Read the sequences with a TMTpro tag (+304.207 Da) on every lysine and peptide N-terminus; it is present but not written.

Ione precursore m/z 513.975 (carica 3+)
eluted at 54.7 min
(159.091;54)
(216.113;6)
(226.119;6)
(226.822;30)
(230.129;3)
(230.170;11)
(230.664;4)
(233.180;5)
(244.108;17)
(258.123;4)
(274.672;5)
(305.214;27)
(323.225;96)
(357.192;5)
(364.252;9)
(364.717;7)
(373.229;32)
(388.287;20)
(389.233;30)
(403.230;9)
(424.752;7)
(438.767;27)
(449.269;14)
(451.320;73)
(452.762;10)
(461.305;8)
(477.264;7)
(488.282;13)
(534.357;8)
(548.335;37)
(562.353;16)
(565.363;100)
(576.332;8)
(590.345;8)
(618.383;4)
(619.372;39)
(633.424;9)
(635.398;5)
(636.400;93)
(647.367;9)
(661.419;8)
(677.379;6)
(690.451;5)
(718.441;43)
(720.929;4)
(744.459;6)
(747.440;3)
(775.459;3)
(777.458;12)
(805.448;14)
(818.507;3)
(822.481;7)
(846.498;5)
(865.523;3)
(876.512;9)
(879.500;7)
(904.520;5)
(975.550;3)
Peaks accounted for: 451.320: y1 +K, 565.363: y2 +N, 636.400: y3 +A, 822.481: y4 +W, 879.500: y5 +G, 461.305: b2 +VG, 548.335: b3 +S, 661.419: b4 +L, 718.441: b5 +G, 904.520: b6 +W, 975.550: b7 +A, 274.672: y2-NH3(2+), 619.372: y3-NH3, 805.448: y4-NH3, 403.230: y4-NH3(2+), 488.282: y6-NH3(2+), 633.424: a4, 690.451: a5, 216.113: int. GW-CO, 230.129: int. WA-CO, 244.108: int. GW, 258.123: int. WA, 357.192: int. LGW, 159.091: imm W, 305.214: cleaved tag
Top candidate: VGSLGWANK
Conf.: firm, 99%
Could also be: nothing close
PTMs: only the fixed ones
Formula: C58[13C]14H116N14[15N]4O18
Calculated mass: 1538.9066 Da
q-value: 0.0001

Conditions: The protease used was trypsin. Note that the instrument was Orbitrap Fusion Lumos.